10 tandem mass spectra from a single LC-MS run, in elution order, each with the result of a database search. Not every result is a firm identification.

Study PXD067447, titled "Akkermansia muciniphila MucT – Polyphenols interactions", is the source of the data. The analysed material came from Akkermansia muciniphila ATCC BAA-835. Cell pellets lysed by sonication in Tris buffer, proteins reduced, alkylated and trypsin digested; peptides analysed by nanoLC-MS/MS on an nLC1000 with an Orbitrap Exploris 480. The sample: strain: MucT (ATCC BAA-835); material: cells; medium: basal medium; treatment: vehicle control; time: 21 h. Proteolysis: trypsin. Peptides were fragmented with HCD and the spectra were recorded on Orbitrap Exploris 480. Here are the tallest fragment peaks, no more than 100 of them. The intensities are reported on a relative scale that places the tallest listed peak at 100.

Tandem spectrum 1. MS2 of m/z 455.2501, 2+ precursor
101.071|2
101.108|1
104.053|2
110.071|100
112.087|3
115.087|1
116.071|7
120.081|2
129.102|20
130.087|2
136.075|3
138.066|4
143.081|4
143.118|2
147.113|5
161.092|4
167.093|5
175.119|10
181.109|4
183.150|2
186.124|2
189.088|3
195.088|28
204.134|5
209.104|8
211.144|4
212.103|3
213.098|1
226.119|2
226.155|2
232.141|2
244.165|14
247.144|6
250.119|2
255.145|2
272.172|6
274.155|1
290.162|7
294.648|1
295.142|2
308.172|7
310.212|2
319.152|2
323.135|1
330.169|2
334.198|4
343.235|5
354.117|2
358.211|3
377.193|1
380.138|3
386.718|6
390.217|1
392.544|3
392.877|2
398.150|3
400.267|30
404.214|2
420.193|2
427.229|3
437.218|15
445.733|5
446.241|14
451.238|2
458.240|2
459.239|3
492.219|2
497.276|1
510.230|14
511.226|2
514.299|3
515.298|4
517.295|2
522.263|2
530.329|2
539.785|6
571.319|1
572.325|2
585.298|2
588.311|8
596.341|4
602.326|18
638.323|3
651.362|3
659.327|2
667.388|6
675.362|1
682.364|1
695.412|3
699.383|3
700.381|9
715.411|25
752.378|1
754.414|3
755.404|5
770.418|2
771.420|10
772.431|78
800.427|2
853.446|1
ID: unidentified

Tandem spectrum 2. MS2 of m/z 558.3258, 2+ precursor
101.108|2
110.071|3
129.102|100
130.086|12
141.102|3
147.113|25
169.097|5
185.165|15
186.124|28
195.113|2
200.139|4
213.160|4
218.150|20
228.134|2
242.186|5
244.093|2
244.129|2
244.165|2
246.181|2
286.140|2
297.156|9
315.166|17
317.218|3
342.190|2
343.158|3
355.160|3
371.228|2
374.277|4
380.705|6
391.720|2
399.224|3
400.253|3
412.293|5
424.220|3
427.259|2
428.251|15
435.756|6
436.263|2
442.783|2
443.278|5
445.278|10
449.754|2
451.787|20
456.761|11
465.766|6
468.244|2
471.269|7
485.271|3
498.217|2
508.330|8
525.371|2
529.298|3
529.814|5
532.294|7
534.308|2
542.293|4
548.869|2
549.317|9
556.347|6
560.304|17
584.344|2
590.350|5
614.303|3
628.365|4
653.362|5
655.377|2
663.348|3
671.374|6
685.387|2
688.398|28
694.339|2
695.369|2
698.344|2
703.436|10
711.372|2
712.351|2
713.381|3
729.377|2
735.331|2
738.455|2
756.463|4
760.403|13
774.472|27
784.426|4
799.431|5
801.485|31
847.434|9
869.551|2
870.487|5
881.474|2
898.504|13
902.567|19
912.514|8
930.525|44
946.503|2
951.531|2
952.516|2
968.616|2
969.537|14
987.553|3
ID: none found
A peptide near this m/z would explain some peaks: VLKALTDKVK [z=2] - y1 147.113, b2 213.160, y2 246.181, y3 374.277, b4 412.293, y5 590.350, y6 703.436, y7 774.472, b8 869.551, y8 902.567, b9 968.616

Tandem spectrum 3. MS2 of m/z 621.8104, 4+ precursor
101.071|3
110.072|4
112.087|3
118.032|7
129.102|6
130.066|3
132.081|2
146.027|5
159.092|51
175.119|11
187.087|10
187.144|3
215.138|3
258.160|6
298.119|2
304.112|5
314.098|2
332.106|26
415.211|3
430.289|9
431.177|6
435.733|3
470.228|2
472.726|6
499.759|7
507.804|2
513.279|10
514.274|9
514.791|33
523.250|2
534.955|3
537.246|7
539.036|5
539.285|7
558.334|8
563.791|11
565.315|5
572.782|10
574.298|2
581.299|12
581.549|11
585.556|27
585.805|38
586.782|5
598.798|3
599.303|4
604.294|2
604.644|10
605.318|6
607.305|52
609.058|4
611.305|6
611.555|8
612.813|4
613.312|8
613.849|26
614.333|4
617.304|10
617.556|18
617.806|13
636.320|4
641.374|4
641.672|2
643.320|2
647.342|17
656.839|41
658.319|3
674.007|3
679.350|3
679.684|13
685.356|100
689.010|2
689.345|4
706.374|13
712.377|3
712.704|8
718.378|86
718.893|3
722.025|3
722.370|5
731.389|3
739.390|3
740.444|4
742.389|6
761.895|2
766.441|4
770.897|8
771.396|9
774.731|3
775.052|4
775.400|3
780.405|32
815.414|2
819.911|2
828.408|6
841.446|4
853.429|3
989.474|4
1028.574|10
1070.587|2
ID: [Acetyl]-CWVNKRDEVVSQQNSRPSGPR 0.99
Intensity explained: 68%; From protein: Small ribosomal subunit protein uS3 (rpsC, B2UMT3); Order not fixed by the main ion series: N14-R16, P17-P20
Peak labels:
m/z 101.071: Q immonium
m/z 112.087: R-NH3 immonium
m/z 118.032: a1
m/z 146.027: b1
m/z 159.092: W immonium
m/z 175.119: y1
m/z 304.112: a2
m/z 314.098: b2-H2O
m/z 332.106: b2
m/z 415.211: b6++
m/z 431.177: b3
m/z 435.733: y8++
m/z 472.726: b7++
m/z 499.759: y9++
m/z 513.279: y5
m/z 514.274: NKRD internal
m/z 537.246: b8++
m/z 539.036: y19++++
m/z 539.285: y19++++ 13C
m/z 563.791: y10++
m/z 585.556: y20++++
m/z 585.805: y20++++ 13C
m/z 586.782: b9++
m/z 598.798: y11-NH3++
m/z 599.303: y11-NH3++ 13C
m/z 604.644: y16+++
m/z 607.305: y11++
m/z 617.304: precursor-H2O++++
m/z 617.556: precursor-NH3++++
m/z 617.806: precursor-NH3++++ 13C
m/z 636.320: b10++
m/z 647.342: y17+++
m/z 656.839: y12++
m/z 685.356: y18+++
m/z 706.374: y13++
m/z 718.378: y19+++
m/z 739.390: y7-NH3
m/z 761.895: y14-H2O++
m/z 770.897: y14++
m/z 771.396: y14++ 13C
m/z 780.405: y20+++
m/z 828.408: y15++
m/z 853.429: y8-NH3

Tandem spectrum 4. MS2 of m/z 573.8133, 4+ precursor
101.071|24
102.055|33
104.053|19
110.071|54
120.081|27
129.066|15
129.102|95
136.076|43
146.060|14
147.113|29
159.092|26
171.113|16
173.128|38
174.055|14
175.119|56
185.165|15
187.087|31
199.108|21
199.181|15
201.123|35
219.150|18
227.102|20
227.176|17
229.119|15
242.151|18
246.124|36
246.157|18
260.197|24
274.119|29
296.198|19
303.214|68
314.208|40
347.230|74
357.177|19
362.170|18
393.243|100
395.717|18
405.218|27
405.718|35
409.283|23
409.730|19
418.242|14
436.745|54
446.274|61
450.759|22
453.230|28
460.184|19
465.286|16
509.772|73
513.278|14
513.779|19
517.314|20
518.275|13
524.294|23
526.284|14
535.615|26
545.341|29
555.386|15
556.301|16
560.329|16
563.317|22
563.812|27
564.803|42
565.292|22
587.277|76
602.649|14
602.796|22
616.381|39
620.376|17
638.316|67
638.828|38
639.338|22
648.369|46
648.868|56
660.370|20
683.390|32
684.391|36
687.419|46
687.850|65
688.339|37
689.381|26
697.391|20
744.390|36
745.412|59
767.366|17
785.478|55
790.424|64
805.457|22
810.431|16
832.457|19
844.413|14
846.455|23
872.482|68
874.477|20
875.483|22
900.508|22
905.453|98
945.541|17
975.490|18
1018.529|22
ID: unknown
A peptide near this m/z would explain some peaks: GALDCLGVDKR [z=2] - b2 129.066, y1 175.119, b3 242.151, y2 303.214, b4 357.177, y3 418.242, b5 460.184, y6 687.419, y7 790.424, y8 905.453, y9 1018.529

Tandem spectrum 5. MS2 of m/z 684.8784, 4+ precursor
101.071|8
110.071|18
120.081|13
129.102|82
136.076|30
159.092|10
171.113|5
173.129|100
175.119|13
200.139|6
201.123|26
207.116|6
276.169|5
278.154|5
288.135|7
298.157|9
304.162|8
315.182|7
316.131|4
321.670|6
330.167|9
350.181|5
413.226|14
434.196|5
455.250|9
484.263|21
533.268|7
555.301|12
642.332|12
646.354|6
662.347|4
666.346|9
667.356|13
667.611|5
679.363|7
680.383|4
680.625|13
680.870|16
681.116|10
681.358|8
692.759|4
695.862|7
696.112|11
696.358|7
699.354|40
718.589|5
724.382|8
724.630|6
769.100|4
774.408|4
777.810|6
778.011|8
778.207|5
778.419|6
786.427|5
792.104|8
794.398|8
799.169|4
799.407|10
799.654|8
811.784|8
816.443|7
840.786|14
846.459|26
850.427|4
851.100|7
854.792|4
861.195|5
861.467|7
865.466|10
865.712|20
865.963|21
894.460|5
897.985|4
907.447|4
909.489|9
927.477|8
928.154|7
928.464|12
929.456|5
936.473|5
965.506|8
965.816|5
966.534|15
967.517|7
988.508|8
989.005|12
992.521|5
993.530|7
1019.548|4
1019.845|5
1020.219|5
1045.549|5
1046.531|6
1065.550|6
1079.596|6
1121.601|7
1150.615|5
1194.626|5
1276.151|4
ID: unidentified

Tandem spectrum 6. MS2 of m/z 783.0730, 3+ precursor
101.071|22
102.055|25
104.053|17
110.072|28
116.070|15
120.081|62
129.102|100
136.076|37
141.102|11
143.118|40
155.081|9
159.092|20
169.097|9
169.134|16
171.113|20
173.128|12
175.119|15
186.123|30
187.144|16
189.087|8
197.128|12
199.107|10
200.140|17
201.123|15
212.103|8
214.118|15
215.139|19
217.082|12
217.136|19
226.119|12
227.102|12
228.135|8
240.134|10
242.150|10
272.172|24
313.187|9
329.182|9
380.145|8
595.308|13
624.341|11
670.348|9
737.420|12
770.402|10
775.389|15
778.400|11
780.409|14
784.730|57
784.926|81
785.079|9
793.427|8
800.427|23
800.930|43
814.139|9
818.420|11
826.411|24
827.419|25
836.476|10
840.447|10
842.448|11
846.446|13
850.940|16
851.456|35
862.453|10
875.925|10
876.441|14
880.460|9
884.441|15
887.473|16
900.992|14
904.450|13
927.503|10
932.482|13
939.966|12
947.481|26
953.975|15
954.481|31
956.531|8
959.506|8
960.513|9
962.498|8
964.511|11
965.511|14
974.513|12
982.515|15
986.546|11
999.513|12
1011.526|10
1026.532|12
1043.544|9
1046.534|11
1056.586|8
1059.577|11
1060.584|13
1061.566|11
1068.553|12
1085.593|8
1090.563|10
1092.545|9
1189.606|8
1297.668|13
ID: no confident match

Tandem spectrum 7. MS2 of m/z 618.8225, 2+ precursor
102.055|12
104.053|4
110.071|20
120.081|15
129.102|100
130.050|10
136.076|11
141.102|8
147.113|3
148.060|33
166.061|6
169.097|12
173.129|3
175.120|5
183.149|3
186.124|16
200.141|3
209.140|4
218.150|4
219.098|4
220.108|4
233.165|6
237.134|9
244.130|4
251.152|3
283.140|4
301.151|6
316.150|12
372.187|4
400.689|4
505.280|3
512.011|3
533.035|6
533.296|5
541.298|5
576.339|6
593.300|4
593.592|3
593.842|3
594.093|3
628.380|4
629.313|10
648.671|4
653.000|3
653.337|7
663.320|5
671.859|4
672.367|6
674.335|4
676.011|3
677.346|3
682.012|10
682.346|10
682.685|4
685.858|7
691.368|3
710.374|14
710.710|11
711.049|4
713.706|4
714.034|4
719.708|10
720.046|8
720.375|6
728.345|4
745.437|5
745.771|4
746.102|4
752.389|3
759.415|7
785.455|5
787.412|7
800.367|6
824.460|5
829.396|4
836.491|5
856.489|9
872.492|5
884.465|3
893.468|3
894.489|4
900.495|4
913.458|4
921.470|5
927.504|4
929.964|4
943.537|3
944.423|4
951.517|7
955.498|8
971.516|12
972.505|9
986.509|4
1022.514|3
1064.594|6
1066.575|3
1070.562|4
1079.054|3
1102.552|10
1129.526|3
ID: unidentified
A peptide near this m/z would explain some peaks: GKDAYQHLTDKIMDAIRSLPAE [z=4] - y1 148.060, b2 186.124, y2 219.098, b3 301.151, y3 316.150, b4 372.187, y6 672.367, y7 785.455, b7 800.367, y8 856.489, b8 913.458, y9 971.516, y10 1102.552, b10 1129.526

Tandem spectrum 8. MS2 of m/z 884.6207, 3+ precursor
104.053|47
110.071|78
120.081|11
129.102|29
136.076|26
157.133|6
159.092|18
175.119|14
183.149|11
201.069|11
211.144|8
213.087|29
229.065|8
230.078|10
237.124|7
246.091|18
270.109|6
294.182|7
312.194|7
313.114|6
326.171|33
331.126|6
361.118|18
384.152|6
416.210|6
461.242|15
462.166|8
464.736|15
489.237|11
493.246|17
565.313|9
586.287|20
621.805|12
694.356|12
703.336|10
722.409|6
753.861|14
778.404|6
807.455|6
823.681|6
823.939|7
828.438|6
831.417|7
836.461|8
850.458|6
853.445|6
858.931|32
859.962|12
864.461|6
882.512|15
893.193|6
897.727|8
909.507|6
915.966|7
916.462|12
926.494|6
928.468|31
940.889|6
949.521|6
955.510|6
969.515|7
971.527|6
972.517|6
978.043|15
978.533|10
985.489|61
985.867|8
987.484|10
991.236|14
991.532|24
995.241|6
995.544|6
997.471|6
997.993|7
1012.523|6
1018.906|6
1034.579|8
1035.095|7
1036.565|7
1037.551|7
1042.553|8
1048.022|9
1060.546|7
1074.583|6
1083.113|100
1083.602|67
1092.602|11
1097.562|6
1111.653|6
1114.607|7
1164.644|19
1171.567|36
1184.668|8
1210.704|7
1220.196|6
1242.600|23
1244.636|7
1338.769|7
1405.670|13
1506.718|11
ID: no peptide assigned

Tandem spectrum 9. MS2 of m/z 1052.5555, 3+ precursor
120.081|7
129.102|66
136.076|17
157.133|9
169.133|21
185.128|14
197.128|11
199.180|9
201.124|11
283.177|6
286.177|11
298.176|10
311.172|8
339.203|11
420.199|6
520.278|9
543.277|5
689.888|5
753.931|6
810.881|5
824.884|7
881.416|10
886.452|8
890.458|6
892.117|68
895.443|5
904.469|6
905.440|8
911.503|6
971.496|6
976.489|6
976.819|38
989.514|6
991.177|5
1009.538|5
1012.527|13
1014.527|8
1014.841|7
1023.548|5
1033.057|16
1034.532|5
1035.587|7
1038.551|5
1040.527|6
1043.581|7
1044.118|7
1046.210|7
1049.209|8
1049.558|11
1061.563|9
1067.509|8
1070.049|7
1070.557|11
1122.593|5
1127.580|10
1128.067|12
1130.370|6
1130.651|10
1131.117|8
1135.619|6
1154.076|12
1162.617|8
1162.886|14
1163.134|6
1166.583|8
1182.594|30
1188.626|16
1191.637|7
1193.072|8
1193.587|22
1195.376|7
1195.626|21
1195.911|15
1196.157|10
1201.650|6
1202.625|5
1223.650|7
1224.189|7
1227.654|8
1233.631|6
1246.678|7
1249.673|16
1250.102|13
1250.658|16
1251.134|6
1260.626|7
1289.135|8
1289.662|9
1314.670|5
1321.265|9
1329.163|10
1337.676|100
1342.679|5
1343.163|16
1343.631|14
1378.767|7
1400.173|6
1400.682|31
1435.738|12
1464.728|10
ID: none found

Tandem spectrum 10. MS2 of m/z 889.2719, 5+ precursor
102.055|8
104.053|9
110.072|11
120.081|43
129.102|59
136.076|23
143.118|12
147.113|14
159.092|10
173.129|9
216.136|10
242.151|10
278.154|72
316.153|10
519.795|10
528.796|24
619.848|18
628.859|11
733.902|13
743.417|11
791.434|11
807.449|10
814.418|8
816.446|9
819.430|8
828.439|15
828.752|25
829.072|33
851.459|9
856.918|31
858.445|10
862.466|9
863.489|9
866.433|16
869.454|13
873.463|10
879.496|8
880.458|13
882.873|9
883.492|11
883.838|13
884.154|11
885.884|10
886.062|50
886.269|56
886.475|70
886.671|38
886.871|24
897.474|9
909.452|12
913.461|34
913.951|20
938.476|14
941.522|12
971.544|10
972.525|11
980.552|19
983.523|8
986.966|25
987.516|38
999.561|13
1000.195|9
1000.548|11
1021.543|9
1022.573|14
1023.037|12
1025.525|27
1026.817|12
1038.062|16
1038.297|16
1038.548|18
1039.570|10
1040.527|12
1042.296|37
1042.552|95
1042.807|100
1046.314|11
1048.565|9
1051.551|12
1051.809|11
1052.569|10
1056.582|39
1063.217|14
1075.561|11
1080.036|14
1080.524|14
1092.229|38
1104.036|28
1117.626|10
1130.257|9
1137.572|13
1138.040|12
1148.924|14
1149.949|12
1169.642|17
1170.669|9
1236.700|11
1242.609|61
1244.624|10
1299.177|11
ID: no confident match